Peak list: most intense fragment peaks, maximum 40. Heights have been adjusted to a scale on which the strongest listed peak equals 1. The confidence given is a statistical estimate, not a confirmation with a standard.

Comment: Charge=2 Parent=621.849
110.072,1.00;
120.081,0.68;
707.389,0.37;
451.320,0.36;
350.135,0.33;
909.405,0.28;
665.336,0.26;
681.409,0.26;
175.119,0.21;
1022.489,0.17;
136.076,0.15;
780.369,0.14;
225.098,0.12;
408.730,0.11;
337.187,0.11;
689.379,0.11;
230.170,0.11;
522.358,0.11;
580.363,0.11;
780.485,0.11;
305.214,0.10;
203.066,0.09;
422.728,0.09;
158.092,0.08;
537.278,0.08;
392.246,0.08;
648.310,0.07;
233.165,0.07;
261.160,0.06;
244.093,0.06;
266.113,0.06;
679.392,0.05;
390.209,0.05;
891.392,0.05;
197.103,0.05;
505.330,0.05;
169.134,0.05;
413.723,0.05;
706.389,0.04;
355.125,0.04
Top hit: SDFLVTEK(tmtpro) - 0.99
Modifications: a TMTpro tag on K8 | Chemical formula: C50[13C]7H92N10[15N]2O18 | Theoretical neutral mass: 1241.6828 Da | Share of listed intensity explained: 32% | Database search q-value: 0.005 | Precursor neutral mass: 1241.683 Da
Ion assignments: F immonium 120.081, b2+ 203.066, intact tag 305.214, b3+ 350.135, y1+ 451.320, y2+ 580.363, y3+ 681.409, y4+ 780.485

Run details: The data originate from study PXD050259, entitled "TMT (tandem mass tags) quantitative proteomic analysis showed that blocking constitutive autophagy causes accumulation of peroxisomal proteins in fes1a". Organism: Arabidopsis thaliana. Recorded for this sample: material: seedlings; medium: MS solid medium. Protease: trypsin. Acquisition: HCD on Q Exactive HF.